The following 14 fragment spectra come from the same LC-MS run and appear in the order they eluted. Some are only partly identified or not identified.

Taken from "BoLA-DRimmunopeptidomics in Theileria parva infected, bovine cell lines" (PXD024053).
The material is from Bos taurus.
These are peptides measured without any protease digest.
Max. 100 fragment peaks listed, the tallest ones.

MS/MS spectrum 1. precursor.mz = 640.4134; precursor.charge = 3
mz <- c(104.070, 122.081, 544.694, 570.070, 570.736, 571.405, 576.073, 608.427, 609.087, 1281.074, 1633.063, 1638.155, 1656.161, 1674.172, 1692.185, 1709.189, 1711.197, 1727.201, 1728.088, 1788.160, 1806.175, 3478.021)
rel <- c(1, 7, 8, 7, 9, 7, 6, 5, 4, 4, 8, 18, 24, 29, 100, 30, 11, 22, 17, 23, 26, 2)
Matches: no peptide assigned

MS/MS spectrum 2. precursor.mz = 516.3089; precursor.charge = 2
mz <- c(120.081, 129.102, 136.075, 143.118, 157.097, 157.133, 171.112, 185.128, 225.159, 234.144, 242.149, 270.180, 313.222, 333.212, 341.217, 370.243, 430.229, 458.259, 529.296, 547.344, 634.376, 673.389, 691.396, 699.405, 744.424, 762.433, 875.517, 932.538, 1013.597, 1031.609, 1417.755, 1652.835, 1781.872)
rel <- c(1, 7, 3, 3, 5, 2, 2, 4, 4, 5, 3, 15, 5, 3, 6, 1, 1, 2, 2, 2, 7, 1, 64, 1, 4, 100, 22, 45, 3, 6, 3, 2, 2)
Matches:
1) VGIAGSTLVSK 0.99
Share of listed intensity explained: 93%; Protein match: Putative ISG12(A) protein (isg12(a), Q6IED4)
What each peak is:
| m/z | ion |
|---|---|
| 234.144 | y2 |
| 333.212 | y3 |
| 547.344 | y5 |
| 634.376 | y6 |
| 691.396 | y7 |
| 762.433 | y8 |
| 875.517 | y9 |
| 932.538 | y10 |
| 157.097 | b2 |
| 270.180 | b3 |
| 341.217 | b4 |
| 699.405 | b8 |
| 673.389 | y7-H2O |
| 744.424 | y8-H2O |
| 458.259 | y10-NH3++ |
| 129.102 | a2 |
| 313.222 | a4 |
| 1031.609 | precursor |
| 143.118 | GI-CO internal |
| 157.133 | IA-CO internal |
| 171.112 | GI internal |
| 185.128 | IA internal |
| 242.149 | GIA internal |

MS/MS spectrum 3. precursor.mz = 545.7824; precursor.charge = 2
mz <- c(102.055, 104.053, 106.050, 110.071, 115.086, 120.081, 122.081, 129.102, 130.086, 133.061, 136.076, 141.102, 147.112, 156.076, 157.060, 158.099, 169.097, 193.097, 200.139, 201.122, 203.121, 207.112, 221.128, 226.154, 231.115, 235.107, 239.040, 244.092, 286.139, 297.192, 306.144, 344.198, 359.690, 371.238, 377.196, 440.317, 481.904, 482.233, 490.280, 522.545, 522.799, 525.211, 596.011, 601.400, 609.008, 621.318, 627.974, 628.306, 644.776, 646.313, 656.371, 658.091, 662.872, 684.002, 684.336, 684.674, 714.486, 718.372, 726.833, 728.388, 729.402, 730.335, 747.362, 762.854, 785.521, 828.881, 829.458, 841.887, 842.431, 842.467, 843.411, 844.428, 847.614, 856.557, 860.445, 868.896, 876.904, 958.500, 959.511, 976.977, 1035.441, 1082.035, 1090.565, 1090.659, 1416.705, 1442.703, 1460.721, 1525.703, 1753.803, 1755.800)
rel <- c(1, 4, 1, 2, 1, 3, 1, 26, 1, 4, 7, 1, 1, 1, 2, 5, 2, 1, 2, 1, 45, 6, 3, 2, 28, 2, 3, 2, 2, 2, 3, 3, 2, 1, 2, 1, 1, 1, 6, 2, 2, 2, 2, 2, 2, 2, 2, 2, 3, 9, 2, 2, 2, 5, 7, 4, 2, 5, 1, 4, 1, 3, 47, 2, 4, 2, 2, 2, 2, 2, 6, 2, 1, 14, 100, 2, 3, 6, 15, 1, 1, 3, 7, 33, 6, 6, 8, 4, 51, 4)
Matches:
1) MVITDRIEN 0.95
Share of listed intensity explained: 48%; Protein match: Integral membrane protein 2B (ITM2B, Q3T0P7)
What each peak is:
| m/z | ion |
|---|---|
| 133.061 | y1 |
| 646.313 | y5 |
| 747.362 | y6 |
| 860.445 | y7 |
| 959.511 | y8 |
| 231.115 | b2 |
| 344.198 | b3 |
| 829.458 | b7 |
| 958.500 | b8 |
| 244.092 | y2-H2O |
| 628.306 | y5-H2O |
| 730.335 | y6-NH3 |
| 842.431 | y7-H2O |
| 843.411 | y7-NH3 |
| 203.121 | a2 |
| 102.055 | imm. E |
| 104.053 | imm. M |

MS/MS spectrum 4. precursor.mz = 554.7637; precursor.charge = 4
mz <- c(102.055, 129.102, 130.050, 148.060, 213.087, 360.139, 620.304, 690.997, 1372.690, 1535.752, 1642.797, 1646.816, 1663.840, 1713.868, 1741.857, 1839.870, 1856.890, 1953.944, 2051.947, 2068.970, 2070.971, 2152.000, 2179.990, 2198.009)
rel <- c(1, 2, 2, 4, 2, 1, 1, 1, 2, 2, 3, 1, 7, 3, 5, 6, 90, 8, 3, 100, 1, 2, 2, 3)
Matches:
1) (pyro)-QDRMYQRFLRQHVDPDE 0.90
Share of listed intensity explained: 91%; Protein match: Ribonuclease 4 (RNASE4, P15467)
What each peak is:
| m/z | ion |
|---|---|
| 148.060 | y1 |
| 360.139 | y3 |
| 1642.797 | b12 |
| 1741.857 | b13 |
| 1856.890 | b14 |
| 1953.944 | b15 |
| 2068.970 | b16 |
| 130.050 | y1-H2O |
| 1839.870 | b14-NH3 |
| 2051.947 | b16-NH3 |
| 1713.868 | a13 |
| 213.087 | DP internal |
| 102.055 | imm. E |

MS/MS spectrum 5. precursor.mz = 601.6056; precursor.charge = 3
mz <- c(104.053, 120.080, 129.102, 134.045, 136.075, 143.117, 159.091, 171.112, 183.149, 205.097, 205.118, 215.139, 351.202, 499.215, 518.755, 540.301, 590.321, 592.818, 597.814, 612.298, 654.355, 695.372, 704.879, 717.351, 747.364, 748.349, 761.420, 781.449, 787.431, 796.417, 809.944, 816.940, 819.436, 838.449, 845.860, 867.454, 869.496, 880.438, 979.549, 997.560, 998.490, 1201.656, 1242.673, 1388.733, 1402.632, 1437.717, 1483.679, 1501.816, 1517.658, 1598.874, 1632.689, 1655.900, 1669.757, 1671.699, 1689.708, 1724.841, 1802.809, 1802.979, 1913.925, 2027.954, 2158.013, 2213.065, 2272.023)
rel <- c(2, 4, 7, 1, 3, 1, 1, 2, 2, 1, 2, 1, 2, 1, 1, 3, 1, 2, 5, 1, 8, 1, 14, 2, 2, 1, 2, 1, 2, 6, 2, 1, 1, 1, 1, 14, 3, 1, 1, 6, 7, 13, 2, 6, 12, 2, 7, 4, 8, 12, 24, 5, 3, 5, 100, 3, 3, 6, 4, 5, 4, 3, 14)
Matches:
1) LGDDFRYTERTEWD 0.80
What each peak is:
| m/z | ion |
|---|---|
| 134.045 | y1 |
| 1402.632 | y10 |
| 1517.658 | y11 |
| 1632.689 | y12 |
| 1689.708 | y13 |
| 171.112 | b2 |
| 1483.679 | b12 |
| 1669.757 | b13 |
| 1671.699 | y13-H2O |
| 143.117 | a2 |
| 120.080 | imm. F |
| 136.075 | imm. Y |
| 159.091 | imm. W |
Probable second peptide in the scan: FGPISEVVVVKDRETQ, charge 3, m/z 601.66; its peaks: b2 205.097, y12 1388.733, y13 1501.816, y14 1598.874, y15 1655.900

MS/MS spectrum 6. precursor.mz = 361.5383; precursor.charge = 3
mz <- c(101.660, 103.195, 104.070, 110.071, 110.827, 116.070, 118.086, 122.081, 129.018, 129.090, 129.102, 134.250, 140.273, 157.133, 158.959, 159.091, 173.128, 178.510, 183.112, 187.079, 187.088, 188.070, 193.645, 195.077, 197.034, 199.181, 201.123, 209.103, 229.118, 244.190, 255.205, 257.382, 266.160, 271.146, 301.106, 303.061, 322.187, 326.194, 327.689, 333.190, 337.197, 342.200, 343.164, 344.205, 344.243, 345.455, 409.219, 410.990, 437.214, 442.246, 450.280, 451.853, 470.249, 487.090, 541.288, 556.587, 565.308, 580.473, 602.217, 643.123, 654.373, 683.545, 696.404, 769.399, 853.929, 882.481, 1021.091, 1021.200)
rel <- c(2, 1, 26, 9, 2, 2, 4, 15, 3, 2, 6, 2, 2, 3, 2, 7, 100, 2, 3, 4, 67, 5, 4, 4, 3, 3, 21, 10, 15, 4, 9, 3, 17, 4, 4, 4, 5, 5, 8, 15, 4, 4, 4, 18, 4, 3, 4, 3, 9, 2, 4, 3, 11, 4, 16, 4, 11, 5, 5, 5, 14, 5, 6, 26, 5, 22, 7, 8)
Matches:
1) SILDLAHKW 0.98
Share of listed intensity explained: 52%; Protein match: Branched-chain-amino-acid aminotransferase (BCAT1, A0AAA9SX45)
What each peak is:
| m/z | ion |
|---|---|
| 333.190 | y2 |
| 470.249 | y3 |
| 541.288 | y4 |
| 271.146 | y4++ |
| 654.373 | y5 |
| 327.689 | y5++ |
| 769.399 | y6 |
| 882.481 | y7 |
| 201.123 | b2 |
| 183.112 | b2-H2O |
| 173.128 | a2 |
| 209.103 | AH internal |
| 229.118 | LD internal |
| 266.160 | HK internal |
| 322.187 | LAH internal |
| 337.197 | AHK internal |
| 342.200 | ILD internal |
| 437.214 | DLAH internal |
| 450.280 | LAHK internal |
| 110.071 | imm. H |
| 159.091 | imm. W |

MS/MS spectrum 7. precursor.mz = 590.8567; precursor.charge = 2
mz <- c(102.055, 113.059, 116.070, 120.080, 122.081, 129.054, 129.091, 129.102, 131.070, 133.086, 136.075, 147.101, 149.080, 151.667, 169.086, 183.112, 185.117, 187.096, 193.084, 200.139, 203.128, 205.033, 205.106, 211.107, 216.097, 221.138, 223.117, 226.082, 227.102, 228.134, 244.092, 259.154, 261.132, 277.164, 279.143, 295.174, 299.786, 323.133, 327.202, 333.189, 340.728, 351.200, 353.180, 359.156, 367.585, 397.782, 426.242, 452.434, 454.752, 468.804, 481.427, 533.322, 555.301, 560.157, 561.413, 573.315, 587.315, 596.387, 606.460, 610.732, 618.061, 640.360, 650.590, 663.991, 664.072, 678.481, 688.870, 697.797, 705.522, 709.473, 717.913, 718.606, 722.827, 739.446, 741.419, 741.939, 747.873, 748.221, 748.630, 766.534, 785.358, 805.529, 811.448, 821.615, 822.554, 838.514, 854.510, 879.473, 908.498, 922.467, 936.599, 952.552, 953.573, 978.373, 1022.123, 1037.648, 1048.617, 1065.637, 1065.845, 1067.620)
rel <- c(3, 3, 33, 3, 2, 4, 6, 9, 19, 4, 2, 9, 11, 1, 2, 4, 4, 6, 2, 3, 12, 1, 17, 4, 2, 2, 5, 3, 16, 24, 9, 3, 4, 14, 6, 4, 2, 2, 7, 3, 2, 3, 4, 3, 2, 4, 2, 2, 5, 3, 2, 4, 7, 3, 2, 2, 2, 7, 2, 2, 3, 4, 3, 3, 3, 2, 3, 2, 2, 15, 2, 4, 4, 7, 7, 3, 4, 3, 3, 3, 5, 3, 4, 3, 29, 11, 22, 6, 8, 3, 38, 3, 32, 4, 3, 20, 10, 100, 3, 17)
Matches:
1) LNVLRIINEP 0.98
Share of listed intensity explained: 56%
What each peak is:
| m/z | ion |
|---|---|
| 116.070 | y1 |
| 359.156 | y3 |
| 741.419 | y6 |
| 854.510 | y7 |
| 953.573 | y8 |
| 1067.620 | y9 |
| 228.134 | b2 |
| 327.202 | b3 |
| 596.387 | b5 |
| 709.473 | b6 |
| 822.554 | b7 |
| 936.599 | b8 |
| 468.804 | b8++ |
| 1065.637 | b9 |
| 533.322 | b9++ |
| 227.102 | y2-H2O |
| 211.107 | b2-NH3 |
| 805.529 | b7-NH3 |
| 1048.617 | b9-NH3 |
| 200.139 | a2 |
| 1037.648 | a9 |
| 216.097 | NE-CO internal |
| 226.082 | NE-H2O internal |
| 244.092 | NE internal |
| 102.055 | imm. E |

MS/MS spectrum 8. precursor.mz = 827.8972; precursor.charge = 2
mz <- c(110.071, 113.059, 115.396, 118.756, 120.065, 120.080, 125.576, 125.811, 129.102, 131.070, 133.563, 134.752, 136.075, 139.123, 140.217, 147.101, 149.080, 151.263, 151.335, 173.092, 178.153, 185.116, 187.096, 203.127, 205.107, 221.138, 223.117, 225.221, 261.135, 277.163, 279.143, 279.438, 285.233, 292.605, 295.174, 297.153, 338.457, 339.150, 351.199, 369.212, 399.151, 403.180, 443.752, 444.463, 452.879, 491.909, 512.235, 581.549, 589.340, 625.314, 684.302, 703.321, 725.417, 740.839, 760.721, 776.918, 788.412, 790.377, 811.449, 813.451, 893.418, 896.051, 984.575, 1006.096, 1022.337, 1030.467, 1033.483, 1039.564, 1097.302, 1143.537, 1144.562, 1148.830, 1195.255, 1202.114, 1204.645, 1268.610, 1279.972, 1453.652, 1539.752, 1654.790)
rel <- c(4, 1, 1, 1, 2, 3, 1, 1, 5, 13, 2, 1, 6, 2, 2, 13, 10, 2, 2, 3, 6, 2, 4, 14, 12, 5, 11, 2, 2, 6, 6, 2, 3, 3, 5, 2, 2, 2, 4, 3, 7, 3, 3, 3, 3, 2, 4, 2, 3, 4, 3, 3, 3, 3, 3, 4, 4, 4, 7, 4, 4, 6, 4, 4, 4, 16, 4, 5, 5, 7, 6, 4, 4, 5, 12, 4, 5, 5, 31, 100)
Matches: unassigned

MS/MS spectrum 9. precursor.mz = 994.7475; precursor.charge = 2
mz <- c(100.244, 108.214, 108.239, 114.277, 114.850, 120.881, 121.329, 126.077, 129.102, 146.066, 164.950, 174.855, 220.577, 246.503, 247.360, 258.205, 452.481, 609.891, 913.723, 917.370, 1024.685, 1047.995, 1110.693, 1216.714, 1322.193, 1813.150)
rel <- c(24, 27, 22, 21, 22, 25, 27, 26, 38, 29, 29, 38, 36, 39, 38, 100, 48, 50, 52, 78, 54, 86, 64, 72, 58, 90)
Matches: none found

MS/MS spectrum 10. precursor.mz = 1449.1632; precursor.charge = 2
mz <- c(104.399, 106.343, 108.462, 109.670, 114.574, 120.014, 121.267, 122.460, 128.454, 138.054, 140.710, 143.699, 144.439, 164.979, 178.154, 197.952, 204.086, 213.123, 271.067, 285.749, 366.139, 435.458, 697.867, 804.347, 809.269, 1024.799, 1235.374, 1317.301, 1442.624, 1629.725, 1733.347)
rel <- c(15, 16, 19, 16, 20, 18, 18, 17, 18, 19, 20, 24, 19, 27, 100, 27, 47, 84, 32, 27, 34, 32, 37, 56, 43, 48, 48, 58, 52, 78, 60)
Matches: none found

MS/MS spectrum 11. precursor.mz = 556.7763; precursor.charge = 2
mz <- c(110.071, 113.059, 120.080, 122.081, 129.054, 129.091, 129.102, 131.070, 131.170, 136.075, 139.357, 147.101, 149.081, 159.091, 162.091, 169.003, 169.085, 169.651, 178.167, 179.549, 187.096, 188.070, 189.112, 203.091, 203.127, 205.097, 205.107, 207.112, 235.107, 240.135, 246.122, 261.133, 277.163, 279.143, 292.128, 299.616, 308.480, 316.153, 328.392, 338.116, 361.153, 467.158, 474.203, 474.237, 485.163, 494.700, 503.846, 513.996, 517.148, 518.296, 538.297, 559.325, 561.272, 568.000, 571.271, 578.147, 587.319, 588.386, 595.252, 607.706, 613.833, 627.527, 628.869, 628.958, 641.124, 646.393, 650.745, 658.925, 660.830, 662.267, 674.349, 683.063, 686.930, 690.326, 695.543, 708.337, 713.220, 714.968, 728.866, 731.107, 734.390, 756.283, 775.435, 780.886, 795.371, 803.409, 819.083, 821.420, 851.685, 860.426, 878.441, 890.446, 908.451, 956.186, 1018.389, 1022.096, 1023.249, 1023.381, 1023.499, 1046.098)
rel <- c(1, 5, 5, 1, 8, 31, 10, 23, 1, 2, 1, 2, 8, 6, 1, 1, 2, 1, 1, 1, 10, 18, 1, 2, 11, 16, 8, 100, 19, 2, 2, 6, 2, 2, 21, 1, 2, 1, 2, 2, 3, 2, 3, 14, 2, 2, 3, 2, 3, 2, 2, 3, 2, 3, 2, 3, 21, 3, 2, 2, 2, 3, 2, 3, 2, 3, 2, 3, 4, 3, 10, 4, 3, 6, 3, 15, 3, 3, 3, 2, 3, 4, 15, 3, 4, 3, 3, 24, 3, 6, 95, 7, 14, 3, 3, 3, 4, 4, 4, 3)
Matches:
1) SFCEKLLSW 0.95
Share of listed intensity explained: 54%; Protein match: Proteasome assembly chaperone 2 (PSMG2, Q2NL24)
What each peak is:
| m/z | ion |
|---|---|
| 205.097 | y1 |
| 292.128 | y2 |
| 518.296 | y4 |
| 646.393 | y5 |
| 775.435 | y6 |
| 878.441 | y7 |
| 235.107 | b2 |
| 338.116 | b3 |
| 467.158 | b4 |
| 595.252 | b5 |
| 708.337 | b6 |
| 821.420 | b7 |
| 908.451 | b8 |
| 860.426 | y7-H2O |
| 690.326 | b6-H2O |
| 803.409 | b7-H2O |
| 890.446 | b8-H2O |
| 207.112 | a2 |
| 361.153 | CEK internal |
| 474.237 | CEKL internal |
| 120.080 | imm. F |
| 159.091 | imm. W |

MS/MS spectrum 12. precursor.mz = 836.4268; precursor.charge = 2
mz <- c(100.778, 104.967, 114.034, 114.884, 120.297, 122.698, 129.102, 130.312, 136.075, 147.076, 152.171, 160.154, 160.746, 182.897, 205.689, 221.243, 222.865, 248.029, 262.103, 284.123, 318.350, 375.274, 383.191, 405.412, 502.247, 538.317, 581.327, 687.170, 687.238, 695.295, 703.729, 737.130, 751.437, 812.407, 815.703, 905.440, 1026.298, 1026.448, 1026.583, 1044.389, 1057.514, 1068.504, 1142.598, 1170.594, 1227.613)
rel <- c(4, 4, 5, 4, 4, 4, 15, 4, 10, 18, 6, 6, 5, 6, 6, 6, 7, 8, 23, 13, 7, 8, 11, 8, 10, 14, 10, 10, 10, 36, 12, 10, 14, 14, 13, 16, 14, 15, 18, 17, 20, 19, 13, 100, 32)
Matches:
1) DVRDLTEEVIGPEVT 0.30
What each peak is:
| m/z | ion |
|---|---|
| 502.247 | y5 |
| 1057.514 | b9 |
| 1170.594 | b10 |
| 1227.613 | b11 |
| 1142.598 | a10 |
| 284.123 | GPE internal |
| 383.191 | GPEV internal |

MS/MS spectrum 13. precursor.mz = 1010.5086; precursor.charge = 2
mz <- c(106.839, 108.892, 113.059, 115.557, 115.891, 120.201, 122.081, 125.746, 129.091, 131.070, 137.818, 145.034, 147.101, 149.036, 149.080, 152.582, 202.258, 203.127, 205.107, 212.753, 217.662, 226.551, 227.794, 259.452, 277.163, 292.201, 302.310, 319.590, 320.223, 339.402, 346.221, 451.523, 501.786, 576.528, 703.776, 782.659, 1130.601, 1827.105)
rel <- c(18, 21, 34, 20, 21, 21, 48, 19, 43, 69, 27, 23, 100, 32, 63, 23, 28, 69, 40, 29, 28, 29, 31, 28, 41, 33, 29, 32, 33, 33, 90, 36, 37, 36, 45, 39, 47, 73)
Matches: unidentified

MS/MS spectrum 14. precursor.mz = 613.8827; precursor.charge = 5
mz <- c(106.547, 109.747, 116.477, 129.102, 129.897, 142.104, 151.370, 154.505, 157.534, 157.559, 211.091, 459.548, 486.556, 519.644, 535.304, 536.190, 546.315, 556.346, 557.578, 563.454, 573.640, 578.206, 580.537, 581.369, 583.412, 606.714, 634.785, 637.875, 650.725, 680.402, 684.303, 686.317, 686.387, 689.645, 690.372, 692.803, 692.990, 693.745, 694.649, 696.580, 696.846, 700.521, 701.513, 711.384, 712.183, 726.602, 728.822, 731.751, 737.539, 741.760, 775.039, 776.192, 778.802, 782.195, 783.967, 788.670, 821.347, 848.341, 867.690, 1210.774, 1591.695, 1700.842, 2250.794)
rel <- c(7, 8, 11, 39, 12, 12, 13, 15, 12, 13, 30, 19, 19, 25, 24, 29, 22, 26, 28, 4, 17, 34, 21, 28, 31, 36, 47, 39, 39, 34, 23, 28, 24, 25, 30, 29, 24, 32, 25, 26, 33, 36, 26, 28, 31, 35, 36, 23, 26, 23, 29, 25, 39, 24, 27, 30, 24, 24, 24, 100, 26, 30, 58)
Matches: not identified